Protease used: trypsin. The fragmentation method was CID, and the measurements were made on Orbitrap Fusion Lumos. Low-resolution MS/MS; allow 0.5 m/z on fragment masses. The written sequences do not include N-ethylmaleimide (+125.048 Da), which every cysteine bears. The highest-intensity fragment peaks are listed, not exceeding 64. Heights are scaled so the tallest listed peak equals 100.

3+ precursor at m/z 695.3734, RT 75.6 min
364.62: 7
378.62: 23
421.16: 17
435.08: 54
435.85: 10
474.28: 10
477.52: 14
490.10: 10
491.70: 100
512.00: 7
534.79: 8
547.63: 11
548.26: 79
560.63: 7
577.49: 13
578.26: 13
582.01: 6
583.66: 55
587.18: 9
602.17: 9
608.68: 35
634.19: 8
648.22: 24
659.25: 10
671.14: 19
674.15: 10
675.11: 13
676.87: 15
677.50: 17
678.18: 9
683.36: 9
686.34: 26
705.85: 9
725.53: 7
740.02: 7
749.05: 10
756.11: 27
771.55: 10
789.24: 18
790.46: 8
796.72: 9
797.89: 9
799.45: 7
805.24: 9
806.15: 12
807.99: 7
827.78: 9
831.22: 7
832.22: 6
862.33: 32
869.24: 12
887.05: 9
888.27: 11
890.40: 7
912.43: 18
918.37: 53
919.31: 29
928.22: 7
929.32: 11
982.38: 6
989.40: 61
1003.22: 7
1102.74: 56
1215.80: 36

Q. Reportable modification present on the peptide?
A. No modifications to list.

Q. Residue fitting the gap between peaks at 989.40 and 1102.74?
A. For a gap of 113.34, the match is leucine or isoleucine (L/I), with residue mass 113.08.

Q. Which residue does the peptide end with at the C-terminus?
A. The residue is lysine (K).

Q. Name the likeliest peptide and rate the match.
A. SMRDEHIILAEDSILLTK
Estimated confidence: 0.99
Next best: nothing close

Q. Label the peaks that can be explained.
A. b8++ (491.70), b9++ (548.26), y9 (989.40), y10 (1102.74), b10++ (583.66), b7++ (435.08), y8 (918.37), y11 (1215.80), y11++ (608.68), b15++ (862.33), y8 M+1 (919.31), b6 (756.11), b11++ (648.22), b6++ (378.62), y7 (789.24), b14++ (806.15), b7 (869.24), y4 (474.28), b4 (490.10), y6 (674.15), b5-NH3 (602.17), b14-H2O++ (796.72), y5 (587.18), b12++ (705.85), b8 (982.38)

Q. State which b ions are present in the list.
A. b4, b6, b7, b8, b9, b10, b11, b12, b14 and b15.

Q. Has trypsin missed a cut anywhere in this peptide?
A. 1 in total, after R3.

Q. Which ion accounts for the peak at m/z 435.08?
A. m/z 435.08 = b7++; the first 7 residues (SMRDEHI), charge 2+.